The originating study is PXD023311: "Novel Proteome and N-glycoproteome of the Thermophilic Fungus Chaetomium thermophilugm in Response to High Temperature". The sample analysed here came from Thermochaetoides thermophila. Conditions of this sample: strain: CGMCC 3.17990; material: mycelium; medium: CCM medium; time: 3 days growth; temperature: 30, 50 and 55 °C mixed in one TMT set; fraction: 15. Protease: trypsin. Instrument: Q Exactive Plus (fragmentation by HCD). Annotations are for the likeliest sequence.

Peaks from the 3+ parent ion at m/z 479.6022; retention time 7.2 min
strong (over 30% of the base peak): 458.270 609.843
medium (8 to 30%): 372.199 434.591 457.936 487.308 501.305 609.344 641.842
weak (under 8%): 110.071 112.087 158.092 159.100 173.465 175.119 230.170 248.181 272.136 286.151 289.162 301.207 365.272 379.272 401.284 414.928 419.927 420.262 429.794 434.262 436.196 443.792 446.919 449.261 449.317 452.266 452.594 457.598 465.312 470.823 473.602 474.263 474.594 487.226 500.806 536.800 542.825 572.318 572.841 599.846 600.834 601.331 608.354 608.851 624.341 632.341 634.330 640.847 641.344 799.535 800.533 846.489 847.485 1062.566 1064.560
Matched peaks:
175.119: y1+
289.162: y2+
436.196: y3+
301.207: b1+
379.272: b3++
443.792: b4++
501.305: b5++
158.092: y1-NH3+
272.136: y2-NH3+
372.199: y3-CH4SO+
487.226: y4-CH4SO+
458.270: precursor-CH4SO+++
473.602: precursor-H2O+++
112.087: imm R-NH3
230.170: intact tag
Best candidate: [TMT6plex]-AK[TMT6plex]VEDM[Oxidation]NR
Est. probability: 90%
Formula: C54[13C]8H107N15[15N]2O19S
Calculated monoisotopic mass: 1435.7859 Da
Mass error: -0.8 ppm
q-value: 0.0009
From protein: 60S ribosomal protein L36 (CTHT_0066200, G0SGG0)
Protein positions: 91-98
Taxon: Chaetomium thermophilum
Measured neutral mass: 1435.785 Da